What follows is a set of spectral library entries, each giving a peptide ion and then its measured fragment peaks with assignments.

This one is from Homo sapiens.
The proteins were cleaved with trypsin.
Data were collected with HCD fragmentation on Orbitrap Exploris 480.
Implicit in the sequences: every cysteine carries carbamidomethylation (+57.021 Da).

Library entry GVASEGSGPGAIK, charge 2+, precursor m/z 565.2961
129.10	100	a2+
131.08	1	?
147.11	2	y1+
157.10	8	b2+
159.08	1	?
175.12	9	?
183.11	1	?
197.17	2	?
200.14	1	a3+
225.16	2	?
226.12	1	int PGA
226.34	3	?
226.37	11	?
228.13	4	b3+
242.19	11	?
244.13	2	?
272.12	3	?
288.20	2	?
339.20	1	int PGAI
357.21	5	?
401.17	2	?
401.28	3	?
472.33	1	?
485.31	2	y5+
486.26	1	?
499.77	3	?
508.28	23	?
513.27	1	?
529.35	7	?
542.33	2	y6+
547.80	1	?
555.81	2	?
556.31	3	?
556.80	2	?
629.36	1	y7+
643.39	11	?
686.38	8	y8+
728.36	1	?
745.39	2	?
754.42	1	?
755.41	1	?
772.43	15	?
815.42	5	y9+
841.45	1	?
869.45	2	?
870.43	3	?
887.46	79	?
902.46	7	y10+
954.52	1	?
973.50	6	y11+
1015.55	3	?
1026.53	2	?
Match confidence: 0.99